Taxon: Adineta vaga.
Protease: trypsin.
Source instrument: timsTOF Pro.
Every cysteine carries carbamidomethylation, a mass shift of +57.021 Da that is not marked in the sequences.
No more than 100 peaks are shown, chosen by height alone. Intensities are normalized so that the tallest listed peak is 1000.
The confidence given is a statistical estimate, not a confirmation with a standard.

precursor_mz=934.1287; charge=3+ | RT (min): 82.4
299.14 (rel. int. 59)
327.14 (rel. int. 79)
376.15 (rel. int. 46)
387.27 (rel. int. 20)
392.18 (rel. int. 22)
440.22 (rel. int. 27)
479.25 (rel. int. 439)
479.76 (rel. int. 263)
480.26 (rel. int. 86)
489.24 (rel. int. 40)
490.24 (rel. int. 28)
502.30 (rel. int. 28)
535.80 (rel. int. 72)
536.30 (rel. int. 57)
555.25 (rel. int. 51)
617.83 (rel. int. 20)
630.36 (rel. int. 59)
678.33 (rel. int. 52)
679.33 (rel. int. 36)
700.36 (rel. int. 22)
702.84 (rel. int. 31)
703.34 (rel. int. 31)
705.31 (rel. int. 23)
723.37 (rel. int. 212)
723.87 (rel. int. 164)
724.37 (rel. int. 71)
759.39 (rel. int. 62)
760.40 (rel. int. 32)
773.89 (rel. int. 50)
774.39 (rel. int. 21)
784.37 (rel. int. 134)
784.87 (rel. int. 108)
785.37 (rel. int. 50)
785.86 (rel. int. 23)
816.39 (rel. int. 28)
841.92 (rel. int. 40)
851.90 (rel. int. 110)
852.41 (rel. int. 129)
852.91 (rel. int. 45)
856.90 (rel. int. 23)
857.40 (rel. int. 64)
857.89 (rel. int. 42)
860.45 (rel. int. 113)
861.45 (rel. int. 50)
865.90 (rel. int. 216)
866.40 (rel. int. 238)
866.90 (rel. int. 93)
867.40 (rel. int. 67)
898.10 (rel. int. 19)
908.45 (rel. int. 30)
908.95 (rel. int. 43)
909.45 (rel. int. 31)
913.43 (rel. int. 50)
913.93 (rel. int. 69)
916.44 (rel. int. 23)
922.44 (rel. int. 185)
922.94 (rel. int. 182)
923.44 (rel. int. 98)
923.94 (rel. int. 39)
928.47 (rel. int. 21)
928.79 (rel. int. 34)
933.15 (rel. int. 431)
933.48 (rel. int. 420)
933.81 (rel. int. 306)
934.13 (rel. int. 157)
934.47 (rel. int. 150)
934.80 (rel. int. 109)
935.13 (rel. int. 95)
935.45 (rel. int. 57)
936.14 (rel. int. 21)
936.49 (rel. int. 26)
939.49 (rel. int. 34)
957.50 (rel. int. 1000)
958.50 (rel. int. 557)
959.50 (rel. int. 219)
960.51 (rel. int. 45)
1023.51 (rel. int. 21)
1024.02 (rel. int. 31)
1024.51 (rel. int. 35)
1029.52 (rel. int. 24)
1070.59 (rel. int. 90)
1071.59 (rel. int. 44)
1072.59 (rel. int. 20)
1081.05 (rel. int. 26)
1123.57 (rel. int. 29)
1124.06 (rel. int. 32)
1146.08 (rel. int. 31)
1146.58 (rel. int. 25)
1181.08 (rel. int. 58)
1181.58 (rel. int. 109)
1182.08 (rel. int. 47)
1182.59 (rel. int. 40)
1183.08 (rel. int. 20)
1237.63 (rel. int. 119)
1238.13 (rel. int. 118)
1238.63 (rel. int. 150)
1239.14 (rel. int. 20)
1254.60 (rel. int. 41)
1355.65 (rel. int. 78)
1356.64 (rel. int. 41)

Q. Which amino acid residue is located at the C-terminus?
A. Arginine, R.

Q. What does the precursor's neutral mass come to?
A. By the relation M = (m/z − 1.00728) × 3, M is 2799.364 Da.

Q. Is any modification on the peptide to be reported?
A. The answer is no.

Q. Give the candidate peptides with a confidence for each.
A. YYLDSIDRIDTPDYLPTEQDVLR, probability 99%

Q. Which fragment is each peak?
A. y8 at 957.50, y8 iso1 at 958.50, y8^2+ at 479.25, y8^2+ iso1 at 479.76, b14^2+ iso1 at 866.40, y8 iso2 at 959.50, b14^2+ at 865.90, y12^2+ at 723.37, b15^2+ at 922.44, b15^2+ iso1 at 922.94, y12^2+ iso1 at 723.87, y21^2+ iso2 at 1238.63, b13^2+ at 784.37, y21^2+ at 1237.63, y21^2+ iso1 at 1238.13, y7 at 860.45, y20^2+ iso1 at 1181.58, b13^2+ iso1 at 784.87, b15^2+ iso2 at 923.44, b14^2+ iso2 at 866.90, y9 at 1070.59, y8^2+ iso2 at 480.26, b2 at 327.14, b11 at 1355.65, y9^2+ at 535.80, y12^2+ iso2 at 724.37, b15-NH3^2+ at 913.93, b14^2+ iso3 at 867.40, b14-NH3^2+ at 857.40, y6 at 759.39, y5 at 630.36, a2 at 299.14, y20^2+ at 1181.08, y9^2+ iso1 at 536.30, b11^2+ at 678.33, b4 at 555.25, y7 iso1 at 861.45, b13^2+ iso2 at 785.37, b15-H2O^2+ at 913.43, y13^2+ at 773.89, y20^2+ iso2 at 1182.08, int. PDY at 376.15, y8 iso3 at 960.51, y9 iso1 at 1071.59, b14-NH3^2+ iso1 at 857.89, b10 at 1254.60, b11 iso1 at 1356.64, int. PDYL at 489.24, b15^2+ iso3 at 923.94, y17^2+ iso2 at 1024.51, y8-H2O at 939.49, y6 iso1 at 760.40, y17^2+ iso1 at 1024.02, y19^2+ at 1123.57, int. PDYL iso1 at 490.24, y4 at 502.30, b3 at 440.22, b14-H2O^2+ at 856.90, int. YLD at 392.18, y13^2+ iso1 at 774.39, y17^2+ at 1023.51, y9 iso2 at 1072.59, y21^2+ iso3 at 1239.14, y3 at 387.27

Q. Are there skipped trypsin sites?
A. The peptide has 1, after R8.